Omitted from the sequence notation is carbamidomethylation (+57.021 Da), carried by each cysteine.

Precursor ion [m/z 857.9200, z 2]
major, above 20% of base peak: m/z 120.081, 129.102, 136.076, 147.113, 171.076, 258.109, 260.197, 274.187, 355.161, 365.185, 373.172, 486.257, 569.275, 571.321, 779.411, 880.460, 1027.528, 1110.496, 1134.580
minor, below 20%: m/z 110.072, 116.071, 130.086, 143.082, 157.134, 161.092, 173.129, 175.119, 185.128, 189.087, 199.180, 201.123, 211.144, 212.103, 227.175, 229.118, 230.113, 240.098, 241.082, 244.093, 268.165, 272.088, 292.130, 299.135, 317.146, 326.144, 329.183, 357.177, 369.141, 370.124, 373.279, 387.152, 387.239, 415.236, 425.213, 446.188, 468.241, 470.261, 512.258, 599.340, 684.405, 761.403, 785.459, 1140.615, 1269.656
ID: STQEELFTPLGFSMK, 0.99
Modifications: none
Elemental formula: C77H119N17O25S
Precursor mass error: -1.7 ppm
Bond coverage: 11 of 14
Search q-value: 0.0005
Observed mass: 1713.825 Da
Order taken from the database: S1-T2, P9-L10, S13-M14
Peak assignments:
- 147.113: y1
- 365.185: y3
- 512.258: y4
- 569.275: y5
- 779.411: y7
- 880.460: y8
- 1027.528: y9
- 1140.615: y10
- 1269.656: y11
- 189.087: b2
- 317.146: b3
- 446.188: b4
- 129.102: y1-H2O
- 130.086: y1-NH3
- 761.403: y7-H2O
- 171.076: b2-H2O
- 299.135: b3-H2O
- 161.092: a2
- 268.165: int PLG
- 292.130: int GFS
- 369.141: int QEE-H2O
- 387.152: int QEE
- 415.236: int PLGF
- 120.081: Imm-F

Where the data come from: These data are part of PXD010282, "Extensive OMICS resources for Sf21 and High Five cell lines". The study's record names Spodoptera frugiperda and Trichoplusia ni. Sample details: strain: Sf21; material: cells; extract: tryptic peptides, high pH reversed-phase prefractionated; method: MaxQuant Andromeda peak list, HCD FTMS. Peptides were produced with trypsin as the protease. Charge deconvolution was applied to those fragments whose charge was readable.